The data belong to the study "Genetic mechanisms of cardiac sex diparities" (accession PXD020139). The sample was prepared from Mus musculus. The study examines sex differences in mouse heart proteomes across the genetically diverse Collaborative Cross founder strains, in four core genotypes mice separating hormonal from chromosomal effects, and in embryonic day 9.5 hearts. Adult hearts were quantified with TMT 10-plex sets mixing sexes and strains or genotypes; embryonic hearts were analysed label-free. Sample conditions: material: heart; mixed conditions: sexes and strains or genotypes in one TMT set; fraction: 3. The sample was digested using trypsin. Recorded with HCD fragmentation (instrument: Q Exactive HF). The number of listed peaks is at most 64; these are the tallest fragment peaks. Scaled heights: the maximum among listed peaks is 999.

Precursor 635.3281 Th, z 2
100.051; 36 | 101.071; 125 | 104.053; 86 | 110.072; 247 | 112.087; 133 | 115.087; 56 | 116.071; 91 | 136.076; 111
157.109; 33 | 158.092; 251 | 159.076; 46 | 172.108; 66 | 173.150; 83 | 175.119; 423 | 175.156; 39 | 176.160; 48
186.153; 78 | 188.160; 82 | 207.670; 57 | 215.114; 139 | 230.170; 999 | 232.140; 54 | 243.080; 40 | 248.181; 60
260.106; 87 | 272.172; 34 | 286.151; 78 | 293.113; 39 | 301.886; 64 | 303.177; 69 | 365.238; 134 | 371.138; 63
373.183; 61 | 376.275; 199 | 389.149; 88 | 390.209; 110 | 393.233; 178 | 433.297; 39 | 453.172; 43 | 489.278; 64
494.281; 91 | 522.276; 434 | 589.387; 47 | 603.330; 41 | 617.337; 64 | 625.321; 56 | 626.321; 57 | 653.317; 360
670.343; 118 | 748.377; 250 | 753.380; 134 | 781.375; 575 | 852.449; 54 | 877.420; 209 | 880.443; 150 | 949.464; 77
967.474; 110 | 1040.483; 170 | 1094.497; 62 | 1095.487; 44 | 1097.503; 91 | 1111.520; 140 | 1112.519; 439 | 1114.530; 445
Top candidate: (tmt)-YEMQVSAGR, confident, 99%
Mods: a TMT 6/10/11-plex tag on the N-terminus
Chemical formula: C51[13C]4H89N14[15N]O17S
Error: +2.4 ppm
Bond coverage: 8 of 8
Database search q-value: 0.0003
Taxon: Mus musculus
Ion assignments:
230.170 whole tag
781.375 b4
522.276 b2
175.119 y1
653.317 b3
158.092 y1-NH3
748.377 y7
877.420 y8
393.233 b1
880.443 b5
215.114 y2-NH3
365.238 a1
753.380 a4
112.087 immonium R-NH3
101.071 immonium Q
136.076 immonium Y
390.209 y4
967.474 b6
494.281 a2
389.149 internal-EMQ
260.106 internal-MQ
104.053 immonium M
286.151 y3-NH3
949.464 b6-H2O
303.177 y3
489.278 y5
617.337 y6
371.138 internal-EMQ-H2O
373.183 y4-NH3
626.321 parent-H2O^2+
625.321 a3
852.449 a5
232.140 y2
159.076 internal-SA
157.109 y1-H2O